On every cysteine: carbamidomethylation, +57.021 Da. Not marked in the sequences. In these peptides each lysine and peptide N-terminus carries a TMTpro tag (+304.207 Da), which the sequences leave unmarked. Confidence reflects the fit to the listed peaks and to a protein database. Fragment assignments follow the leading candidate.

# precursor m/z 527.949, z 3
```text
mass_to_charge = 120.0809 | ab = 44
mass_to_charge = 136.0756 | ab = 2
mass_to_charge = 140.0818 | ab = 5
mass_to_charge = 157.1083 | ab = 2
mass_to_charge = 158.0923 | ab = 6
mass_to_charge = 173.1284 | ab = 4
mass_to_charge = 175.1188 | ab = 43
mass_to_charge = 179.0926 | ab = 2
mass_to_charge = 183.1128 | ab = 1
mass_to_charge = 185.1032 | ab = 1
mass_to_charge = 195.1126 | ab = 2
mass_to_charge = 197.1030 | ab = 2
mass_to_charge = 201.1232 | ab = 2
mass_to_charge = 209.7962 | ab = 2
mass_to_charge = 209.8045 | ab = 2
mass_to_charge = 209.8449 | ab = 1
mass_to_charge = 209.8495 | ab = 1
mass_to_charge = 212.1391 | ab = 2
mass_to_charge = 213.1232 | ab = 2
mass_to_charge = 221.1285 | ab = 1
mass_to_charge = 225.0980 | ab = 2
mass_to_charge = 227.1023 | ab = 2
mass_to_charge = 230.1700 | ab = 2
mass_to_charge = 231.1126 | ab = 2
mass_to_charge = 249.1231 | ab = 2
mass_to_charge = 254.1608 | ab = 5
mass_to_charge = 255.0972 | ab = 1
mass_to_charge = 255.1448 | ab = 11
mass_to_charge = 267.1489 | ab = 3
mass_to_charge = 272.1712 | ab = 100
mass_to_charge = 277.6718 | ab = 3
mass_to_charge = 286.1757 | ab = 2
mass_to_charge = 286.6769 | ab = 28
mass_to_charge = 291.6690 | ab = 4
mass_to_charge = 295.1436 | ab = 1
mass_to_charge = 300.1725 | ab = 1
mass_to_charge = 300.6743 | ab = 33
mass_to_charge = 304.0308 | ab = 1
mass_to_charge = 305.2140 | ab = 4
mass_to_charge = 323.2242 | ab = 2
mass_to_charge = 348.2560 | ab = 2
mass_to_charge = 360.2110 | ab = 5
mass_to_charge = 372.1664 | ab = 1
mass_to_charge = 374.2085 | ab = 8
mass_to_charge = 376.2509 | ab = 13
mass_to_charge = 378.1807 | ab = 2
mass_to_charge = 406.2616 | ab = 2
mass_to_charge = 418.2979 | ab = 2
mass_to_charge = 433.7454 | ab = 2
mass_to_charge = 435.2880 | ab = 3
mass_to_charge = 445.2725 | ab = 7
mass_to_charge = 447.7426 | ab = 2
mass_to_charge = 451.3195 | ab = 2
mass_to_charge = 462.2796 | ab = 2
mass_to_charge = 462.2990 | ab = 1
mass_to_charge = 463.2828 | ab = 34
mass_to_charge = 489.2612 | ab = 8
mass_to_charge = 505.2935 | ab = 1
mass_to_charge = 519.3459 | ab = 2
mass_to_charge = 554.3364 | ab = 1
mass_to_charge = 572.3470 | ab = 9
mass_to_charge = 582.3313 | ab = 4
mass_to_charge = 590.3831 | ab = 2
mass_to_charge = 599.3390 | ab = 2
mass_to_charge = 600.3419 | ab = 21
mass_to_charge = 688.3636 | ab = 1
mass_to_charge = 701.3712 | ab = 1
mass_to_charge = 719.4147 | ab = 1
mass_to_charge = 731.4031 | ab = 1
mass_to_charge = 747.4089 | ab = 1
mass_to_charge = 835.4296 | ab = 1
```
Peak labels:
immonium F: 120.08
y1-H2O: 157.11
y1-NH3: 158.09
internal-TV-CO: 173.13
y1: 175.12
internal-TV-H2O: 183.11
internal-SH-CO: 197.10
internal-TV: 201.12
internal-FT-CO: 221.13
internal-SH: 225.10
internal-FT-H2O: 231.11
internal-FT: 249.12
y2-H2O: 254.16
y2-NH3: 255.14
internal-FF-CO: 267.15
y2: 272.17
b3-H2O(2+): 291.67
internal-FF: 295.14
b3(2+): 300.67
intact tag: 305.21
a1: 348.26
internal-SHF: 372.17
b4(2+): 374.21
b1: 376.25
a2: 435.29
b2-H2O: 445.27
b5(2+): 447.74
b2: 463.28
b6-H2O(2+): 489.26
a3: 572.35
b3-H2O: 582.33
b3: 600.34
y6: 688.36
a4: 719.41
b4: 747.41
y7: 835.43
Peptide call: ASHFFTVTDPR - 99%
PTMs: only the fixed ones
Molecular formula: C66[13C]7H109N17[15N]2O20
Calculated monoisotopic mass: 1580.8272 Da
Share of listed intensity explained: 81%
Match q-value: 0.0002
Protein match: Sidoreflexin (Sfxn1, A0A8I6AC07)
Position in protein: 56-66
Species: Rattus norvegicus

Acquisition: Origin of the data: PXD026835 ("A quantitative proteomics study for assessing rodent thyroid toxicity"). The sample originates from Rattus norvegicus. Sample details: strain: Wistar (RjHan:WI), male; material: liver; fraction: 2. The proteins had been digested by trypsin. Tandem mass spectra were obtained on Q Exactive HF by means of HCD fragmentation.